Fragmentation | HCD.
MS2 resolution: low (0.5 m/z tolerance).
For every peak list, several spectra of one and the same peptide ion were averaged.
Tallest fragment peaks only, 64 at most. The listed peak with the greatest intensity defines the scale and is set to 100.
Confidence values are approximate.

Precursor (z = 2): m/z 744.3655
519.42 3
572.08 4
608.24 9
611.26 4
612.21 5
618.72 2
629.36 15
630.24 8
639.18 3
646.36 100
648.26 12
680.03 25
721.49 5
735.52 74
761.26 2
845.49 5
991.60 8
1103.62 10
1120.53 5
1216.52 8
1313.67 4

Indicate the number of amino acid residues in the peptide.
The peptide has 12 residues.

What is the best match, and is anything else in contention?
ETHEEYALSRPR
Certainty: 99%
Runners-up: none

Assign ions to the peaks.
608.24 b5-H2O | 611.26 y5-NH3 | 629.36 y10 2+ | 680.03 y11 2+ | 735.52 precursor-H2O 2+ | 761.26 a6 | 845.49 y7-NH3 | 991.60 y8 | 1103.62 y9-NH3 | 1120.53 y9 | 1216.52 b10 | 1313.67 b11

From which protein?
Putative membrane protein IgaA homolog (yrfF, P45800), residues 190 to 201.